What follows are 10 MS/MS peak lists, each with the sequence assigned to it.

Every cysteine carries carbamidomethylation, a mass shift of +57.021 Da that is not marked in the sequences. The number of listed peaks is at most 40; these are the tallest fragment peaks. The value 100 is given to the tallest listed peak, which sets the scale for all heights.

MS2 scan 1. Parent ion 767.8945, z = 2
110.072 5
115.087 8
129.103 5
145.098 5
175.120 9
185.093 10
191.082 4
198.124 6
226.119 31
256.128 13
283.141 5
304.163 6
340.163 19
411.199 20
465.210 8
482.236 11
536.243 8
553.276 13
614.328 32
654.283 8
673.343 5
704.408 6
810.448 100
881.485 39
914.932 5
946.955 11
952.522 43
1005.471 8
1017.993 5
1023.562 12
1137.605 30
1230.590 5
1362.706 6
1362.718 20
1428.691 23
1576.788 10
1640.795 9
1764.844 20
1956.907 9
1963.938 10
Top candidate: TAPQNAAAPVPSPTGR
Confidence: strong, 90%
Modified residues: none; Monoisotopic mass: 1533.7900 Da; Explained intensity: 67%; Neutral mass: 1533.774 Da
Identified fragments: y1 (175.120), y6 (614.328), y8 (810.448), y9 (881.485), y10 (952.522), y11 (1023.562), y12 (1137.605), y14 (1362.718), y14-NH3 2+ (673.343), a2 (145.098), internal-PS (185.093), internal-PQ-CO (198.124), internal-PQ (226.119), internal-PQN (340.163), internal-APQN (411.199), internal-PQNAA (482.236), internal-PQNAAA (553.276)

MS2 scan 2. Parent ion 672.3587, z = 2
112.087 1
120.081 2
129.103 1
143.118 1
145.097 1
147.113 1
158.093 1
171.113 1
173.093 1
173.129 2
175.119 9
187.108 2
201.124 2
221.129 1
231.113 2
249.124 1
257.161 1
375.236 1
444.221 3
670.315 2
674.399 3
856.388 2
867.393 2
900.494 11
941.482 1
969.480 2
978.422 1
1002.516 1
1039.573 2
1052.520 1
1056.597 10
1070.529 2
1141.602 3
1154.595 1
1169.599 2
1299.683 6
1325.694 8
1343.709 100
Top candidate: ATDRPEWITVR
Confidence: very strong, 99%
Modified residues: none; Monoisotopic mass: 1342.6993 Da; Explained intensity: 81%; Neutral mass: 1342.703 Da
Identified fragments: y1 (175.119), y3 (375.236), y5 (674.399), y7 (900.494), y8 (1056.597), b2 (173.093), b4 (444.221), b6 (670.315), b8 (969.480), b9 (1070.529), b10 (1169.599), y1-NH3 (158.093), y2-NH3 (257.161), y8-NH3 (1039.573), y9-NH3 (1154.595), b9-H2O (1052.520), a2 (145.097), a8 (941.482), a10 (1141.602), prec (1343.709), imm(R-NH3) (112.087)

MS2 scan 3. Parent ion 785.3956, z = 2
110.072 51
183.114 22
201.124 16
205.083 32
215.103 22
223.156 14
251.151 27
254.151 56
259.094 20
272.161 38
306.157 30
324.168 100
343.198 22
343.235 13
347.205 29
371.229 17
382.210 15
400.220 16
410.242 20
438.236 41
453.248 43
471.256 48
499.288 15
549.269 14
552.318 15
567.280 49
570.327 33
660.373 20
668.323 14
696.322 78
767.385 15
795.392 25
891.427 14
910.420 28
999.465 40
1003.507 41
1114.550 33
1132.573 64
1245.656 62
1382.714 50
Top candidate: VTAVAGAPSGPVEEVDA selected as M+1
Confidence: strong, 90%
Modified residues: none; Monoisotopic mass: 1567.7730 Da; Explained intensity: 31%; Neutral mass: 1568.777 Da (M+1 peak)
Identified fragments: y2 (205.083), y10 (999.465), b2 (201.124), b3 (272.161), b4 (371.229), b6 (499.288), b7 (570.327), b2-H2O (183.114), b3-H2O (254.151), b7-H2O (552.318), a4 (343.235), internal-TAVA (343.198), internal-PSGPV (438.236), internal-PSGPVE (567.280)

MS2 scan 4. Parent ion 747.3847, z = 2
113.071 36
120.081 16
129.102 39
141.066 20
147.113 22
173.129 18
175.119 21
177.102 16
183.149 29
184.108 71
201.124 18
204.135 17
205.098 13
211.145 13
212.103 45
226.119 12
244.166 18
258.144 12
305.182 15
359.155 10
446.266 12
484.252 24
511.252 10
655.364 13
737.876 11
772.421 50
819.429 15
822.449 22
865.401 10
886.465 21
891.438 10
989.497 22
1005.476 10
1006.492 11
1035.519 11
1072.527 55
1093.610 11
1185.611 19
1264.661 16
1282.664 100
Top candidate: (+26)-NAPLGENPQELTGK
Confidence: strong, 85%
Modified residues: an acetaldehyde adduct on the N-terminus; Monoisotopic mass: 1492.7522 Da; Explained intensity: 65%; Neutral mass: 1492.755 Da
Identified fragments: y1 (147.113), y2 (204.135), y3 (305.182), y7 (772.421), y8 (886.465), y10 (1072.527), y11 (1185.611), y12 (1282.664), b1 (141.066), b2 (212.103), y1-H2O (129.102), y12-H2O (1264.661), a1 (113.071), a2 (184.108), internal-PL-CO (183.149), internal-PL (211.145), internal-PQ (226.119), internal-PLGEN (511.252)

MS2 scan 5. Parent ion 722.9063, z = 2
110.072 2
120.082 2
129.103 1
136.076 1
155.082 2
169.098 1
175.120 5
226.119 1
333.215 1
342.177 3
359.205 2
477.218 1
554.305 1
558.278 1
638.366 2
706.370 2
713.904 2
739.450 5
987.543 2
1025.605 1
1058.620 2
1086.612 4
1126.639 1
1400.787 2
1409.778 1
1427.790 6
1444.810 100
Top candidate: PGFTFRPLAVPSR
Confidence: strong, 90%
Modified residues: none; Monoisotopic mass: 1443.7987 Da; Explained intensity: 84%; Neutral mass: 1443.798 Da
Identified fragments: y1 (175.120), y3 (359.205), y7 (739.450), b2 (155.082), b6 (706.370), b9 (987.543), b10 (1086.612), y3-NH3 (342.177), y10-NH3 (1126.639), a10 (1058.620), prec-H2O 2+ (713.904), prec (1444.810), imm(F) (120.082)

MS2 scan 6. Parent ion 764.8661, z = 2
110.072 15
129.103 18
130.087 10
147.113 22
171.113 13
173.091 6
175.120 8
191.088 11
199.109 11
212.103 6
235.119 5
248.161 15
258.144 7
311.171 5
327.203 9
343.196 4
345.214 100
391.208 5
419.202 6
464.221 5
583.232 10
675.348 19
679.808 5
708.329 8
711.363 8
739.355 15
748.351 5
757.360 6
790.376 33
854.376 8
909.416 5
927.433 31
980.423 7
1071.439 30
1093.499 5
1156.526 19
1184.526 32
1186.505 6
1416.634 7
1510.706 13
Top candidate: LGGTCLHN(deam)GCIPTK
Confidence: very strong, 99%
Modified residues: deamidation on N8; Monoisotopic mass: 1527.7174 Da; Explained intensity: 79%; Neutral mass: 1527.718 Da
Identified fragments: y1 (147.113), y2 (248.161), y3 (345.214), y6 (675.348), y7 (790.376), y8 (927.433), y8 2+ (464.221), y12 2+ (679.808), y13 2+ (708.329), b2 (171.113), b7 (739.355), b8 (854.376), b10 (1071.439), b11 (1184.526), y1-H2O (129.103), y1-NH3 (130.087), y3-H2O (327.203), y8-H2O (909.416), b4-H2O (311.171), a7 (711.363), a11 (1156.526), internal-PT (199.109), imm(H) (110.072)

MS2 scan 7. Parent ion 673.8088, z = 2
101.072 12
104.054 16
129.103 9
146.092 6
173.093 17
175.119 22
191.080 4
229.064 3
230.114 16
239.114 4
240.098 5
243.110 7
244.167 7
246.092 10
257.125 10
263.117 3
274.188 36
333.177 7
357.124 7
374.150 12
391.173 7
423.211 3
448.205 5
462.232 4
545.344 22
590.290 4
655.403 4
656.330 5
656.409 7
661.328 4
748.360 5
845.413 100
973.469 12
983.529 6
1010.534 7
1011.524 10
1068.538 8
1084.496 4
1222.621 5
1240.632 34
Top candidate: MNQQPSAQATDR
Confidence: very strong, 99%
Modified residues: none; Monoisotopic mass: 1345.6045 Da; Explained intensity: 54%; Neutral mass: 1345.603 Da
Identified fragments: y1 (175.119), y4 (462.232), y5 (590.290), y6 (661.328), y7 (748.360), y8 (845.413), y8 2+ (423.211), y9 (973.469), b2 (246.092), b3 (374.150), y10-NH3 (1084.496), b2-NH3 (229.064), b3-NH3 (357.124), internal-AT (173.093), internal-NQ (243.110), internal-QQ (257.125), imm(Q) (101.072), imm(M) (104.054)

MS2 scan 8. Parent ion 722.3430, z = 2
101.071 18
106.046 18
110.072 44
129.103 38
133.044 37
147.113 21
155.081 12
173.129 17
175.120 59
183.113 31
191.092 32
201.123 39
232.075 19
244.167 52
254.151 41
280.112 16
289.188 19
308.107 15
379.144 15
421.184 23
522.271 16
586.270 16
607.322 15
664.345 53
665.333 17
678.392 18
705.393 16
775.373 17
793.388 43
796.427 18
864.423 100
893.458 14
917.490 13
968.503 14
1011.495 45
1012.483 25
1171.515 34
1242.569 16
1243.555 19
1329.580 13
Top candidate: ISACFAEGPEHPK selected as M+1
Confidence: very strong, 99%
Modified residues: only the fixed ones; Monoisotopic mass: 1441.6660 Da; Explained intensity: 71%; Neutral mass: 1442.671 Da (M+1 peak)
Identified fragments: y1 (147.113), y2 (244.167), y5 (607.322), y6 (664.345), y7 (793.388), y8 (864.423), y9 (1011.495), y10 (1171.515), y10 2+ (586.270), y11 (1242.569), y12 (1329.580), b2 (201.123), y1-H2O (129.103), y7-H2O (775.373), b2-H2O (183.113), b3-H2O (254.151), a2 (173.129), internal-GP (155.081), internal-AC (232.075), internal-CF-CO (280.112), internal-CF (308.107), internal-ACF (379.144), internal-GPEH (421.184), imm(H) (110.072), imm(C(cam)) (133.044)

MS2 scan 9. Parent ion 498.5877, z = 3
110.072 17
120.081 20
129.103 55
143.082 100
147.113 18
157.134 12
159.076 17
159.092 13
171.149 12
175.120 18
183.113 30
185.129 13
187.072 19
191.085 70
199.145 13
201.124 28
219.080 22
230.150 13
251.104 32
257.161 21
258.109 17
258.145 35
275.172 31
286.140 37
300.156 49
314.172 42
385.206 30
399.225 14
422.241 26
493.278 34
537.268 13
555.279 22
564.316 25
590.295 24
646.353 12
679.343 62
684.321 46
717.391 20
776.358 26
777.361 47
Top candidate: EVTKDEIN(deam)AAFQK
Confidence: very strong, 99%
Modified residues: deamidation on N8; Monoisotopic mass: 1492.7409 Da; Explained intensity: 42%; Neutral mass: 1492.741 Da
Identified fragments: y1 (147.113), y2 (275.172), y3 (422.241), y4 (493.278), y5 (564.316), y6 (679.343), y1-H2O (129.103), y2-H2O (257.161), y2-NH3 (258.145), b5-H2O (555.279), b6-H2O (684.321), a2 (201.124), internal-N(deam)AA (258.109), internal-IN(deam)A (300.156), imm(F) (120.081)

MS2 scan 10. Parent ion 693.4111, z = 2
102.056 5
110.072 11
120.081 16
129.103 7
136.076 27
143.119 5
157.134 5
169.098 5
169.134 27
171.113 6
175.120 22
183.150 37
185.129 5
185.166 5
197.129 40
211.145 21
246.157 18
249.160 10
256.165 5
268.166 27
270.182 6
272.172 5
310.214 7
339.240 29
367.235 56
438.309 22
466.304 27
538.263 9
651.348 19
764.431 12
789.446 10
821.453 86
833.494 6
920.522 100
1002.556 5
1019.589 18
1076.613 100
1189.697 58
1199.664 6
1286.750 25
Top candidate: VPLGVVGIIYEAR
Confidence: very strong, 99%
Modified residues: none; Monoisotopic mass: 1384.8078 Da; Explained intensity: 90%; Neutral mass: 1384.808 Da
Identified fragments: y1 (175.120), y2 (246.157), y4 (538.263), y5 (651.348), y6 (764.431), y7 (821.453), y8 (920.522), y9 (1019.589), y10 (1076.613), y11 (1189.697), y12 (1286.750), b2 (197.129), b3 (310.214), b4 (367.235), b5 (466.304), y9-NH3 (1002.556), a2 (169.134), a4 (339.240), a5 (438.309), internal-LG-CO (143.119), internal-LG (171.113), internal-PL-CO (183.150), internal-PL (211.145), internal-GVV (256.165), internal-PLG (268.166), internal-LGV (270.182), imm(E) (102.056), imm(Y) (136.076)

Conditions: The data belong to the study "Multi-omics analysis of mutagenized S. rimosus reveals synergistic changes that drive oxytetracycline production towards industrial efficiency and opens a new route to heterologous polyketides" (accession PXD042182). Organism: Streptomyces rimosus subsp. rimosus. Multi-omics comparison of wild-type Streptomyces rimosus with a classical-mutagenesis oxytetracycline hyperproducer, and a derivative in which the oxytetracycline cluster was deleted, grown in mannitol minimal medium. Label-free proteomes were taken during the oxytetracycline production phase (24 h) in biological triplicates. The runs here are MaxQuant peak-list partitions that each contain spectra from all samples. The peptides result from digestion with trypsin. The measurements were made on Q Exactive HF. Note that fragments of known charge are reported as if singly charged.